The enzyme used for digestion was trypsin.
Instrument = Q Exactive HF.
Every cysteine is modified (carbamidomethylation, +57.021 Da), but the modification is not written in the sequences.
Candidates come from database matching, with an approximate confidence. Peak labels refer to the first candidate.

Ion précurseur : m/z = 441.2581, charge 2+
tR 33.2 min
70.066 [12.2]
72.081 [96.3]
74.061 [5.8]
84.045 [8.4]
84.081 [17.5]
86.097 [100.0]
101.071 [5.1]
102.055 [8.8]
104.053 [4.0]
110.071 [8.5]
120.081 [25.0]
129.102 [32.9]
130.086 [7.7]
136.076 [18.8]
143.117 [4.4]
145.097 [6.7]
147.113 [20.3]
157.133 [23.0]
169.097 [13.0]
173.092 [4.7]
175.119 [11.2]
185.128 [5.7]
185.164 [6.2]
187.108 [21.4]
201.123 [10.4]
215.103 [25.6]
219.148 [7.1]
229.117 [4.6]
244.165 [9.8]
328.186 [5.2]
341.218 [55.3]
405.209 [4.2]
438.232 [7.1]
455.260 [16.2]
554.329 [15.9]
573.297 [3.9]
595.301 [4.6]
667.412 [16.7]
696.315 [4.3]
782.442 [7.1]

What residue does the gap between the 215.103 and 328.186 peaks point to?
For a gap of 113.083, the match is leucine or isoleucine (L/I), with residue mass 113.084.

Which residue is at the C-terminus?
K = lysine.

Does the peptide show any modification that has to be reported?
None.

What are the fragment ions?
ion	m/z
y1 +K	147.113
y2 +P	244.165
y3 +P	341.218
y4 +N	455.260
y5 +V	554.329
y6 +I	667.412
y7 +D	782.442
b2 +VD	215.103
b3 +I	328.186
y1-H2O	129.102
y1-NH3	130.086
y4-NH3	438.232
a2	187.108
int DI-CO	201.123
int DI	229.117
immonium P	70.066
immonium V	72.081
immonium K-NH3	84.081
immonium L/I	86.097

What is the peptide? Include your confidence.
1. VDIVNPPK (99%)

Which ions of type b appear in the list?
b2 and b3.